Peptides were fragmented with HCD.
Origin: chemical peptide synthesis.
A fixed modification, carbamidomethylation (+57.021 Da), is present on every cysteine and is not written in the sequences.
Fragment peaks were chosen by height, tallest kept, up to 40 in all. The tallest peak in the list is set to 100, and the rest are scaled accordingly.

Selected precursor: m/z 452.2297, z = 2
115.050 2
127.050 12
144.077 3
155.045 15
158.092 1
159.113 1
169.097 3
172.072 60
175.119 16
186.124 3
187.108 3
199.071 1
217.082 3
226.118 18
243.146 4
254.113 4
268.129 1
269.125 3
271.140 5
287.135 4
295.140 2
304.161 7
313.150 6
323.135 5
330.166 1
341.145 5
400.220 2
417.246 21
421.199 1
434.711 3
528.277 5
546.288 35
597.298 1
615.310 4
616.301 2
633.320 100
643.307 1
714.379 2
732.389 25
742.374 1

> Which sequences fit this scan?
GNVSEIER 99%

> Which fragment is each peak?
633.320 is y5 | 172.072 is b2 | 546.288 is y4 | 732.389 is y6 | 417.246 is y3 | 175.119 is y1 | 155.045 is b2-NH3 | 304.161 is y2 | 528.277 is y4-H2O | 341.145 is b4-NH3 | 271.140 is b3 | 615.310 is y5-H2O | 287.135 is y2-NH3 | 243.146 is a3 | 254.113 is b3-NH3 | 144.077 is a2 | 217.082 is internal SE | 169.097 is internal VS-H2O | 187.108 is internal VS | 400.220 is y3-NH3 | 714.379 is y6-H2O | 330.166 is internal SEI | 159.113 is internal VS-CO | 158.092 is y1-NH3 | 199.071 is internal SE-H2O

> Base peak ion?
The peak at m/z 633.320 belongs to y5, i.e. the last 5 residues (SEIER), charge 1+.

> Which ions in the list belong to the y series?
y1, y2, y3, y4, y5 and y6.

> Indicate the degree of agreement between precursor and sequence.
The calculated m/z equals 452.2302; accordingly, the error equals -1.0 ppm.